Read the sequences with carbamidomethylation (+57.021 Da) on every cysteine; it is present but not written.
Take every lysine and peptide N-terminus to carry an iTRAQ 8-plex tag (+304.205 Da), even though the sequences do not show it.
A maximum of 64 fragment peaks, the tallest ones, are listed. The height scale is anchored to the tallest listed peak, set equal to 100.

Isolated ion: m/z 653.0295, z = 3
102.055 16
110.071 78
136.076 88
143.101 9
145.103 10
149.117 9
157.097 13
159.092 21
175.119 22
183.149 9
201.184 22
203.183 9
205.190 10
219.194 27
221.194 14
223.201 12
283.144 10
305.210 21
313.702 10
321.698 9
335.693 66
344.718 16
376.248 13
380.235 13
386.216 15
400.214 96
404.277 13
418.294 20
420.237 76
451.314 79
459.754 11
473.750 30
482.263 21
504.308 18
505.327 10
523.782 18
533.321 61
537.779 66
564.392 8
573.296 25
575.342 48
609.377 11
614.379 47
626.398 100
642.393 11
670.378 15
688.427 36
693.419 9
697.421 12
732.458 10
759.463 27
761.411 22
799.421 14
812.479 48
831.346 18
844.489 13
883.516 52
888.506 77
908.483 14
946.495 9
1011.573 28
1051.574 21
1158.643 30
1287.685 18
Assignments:
- y5, 626.40
- b4++, 400.21
- imm H, 110.07
- b1, 420.24
- b6++, 537.78
- b3++, 335.69
- b2, 533.32
- y7, 883.52
- y6, 812.48
- y9, 1158.64
- b5++, 473.75
- y8, 1011.57
- b7++, 573.30
- y1, 175.12
- tag ion, 305.21
- imm W, 159.09
- y10, 1287.69
- imm E, 102.06
- b3, 670.38
- b4, 799.42
- y5-NH3, 609.38
- a3, 642.39
- a2, 505.33
- y5++, 313.70
- b5, 946.50
First choice: DIHEFQAWPIQLR
Probability correct: 99%
Mods: only the fixed ones | Precursor mass error: +7.3 ppm | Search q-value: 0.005 | From protein: Heat shock protein Hsp70 (HSP70F, B7GE61) | Position in protein: 427-439 | Protein's organism: Phaeodactylum tricornutum | Measured neutral mass: 1956.067 Da | Stretches of unproven order: P9-L12

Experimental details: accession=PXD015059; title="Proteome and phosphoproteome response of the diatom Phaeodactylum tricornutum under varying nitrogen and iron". Sample source (organism): Phaeodactylum tricornutum. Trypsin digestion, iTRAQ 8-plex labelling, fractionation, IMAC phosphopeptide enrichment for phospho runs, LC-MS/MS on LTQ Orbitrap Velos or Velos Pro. The sample: material: cells. Digestion of the proteins employed trypsin. What were the spectra measured on? LTQ Orbitrap Velos.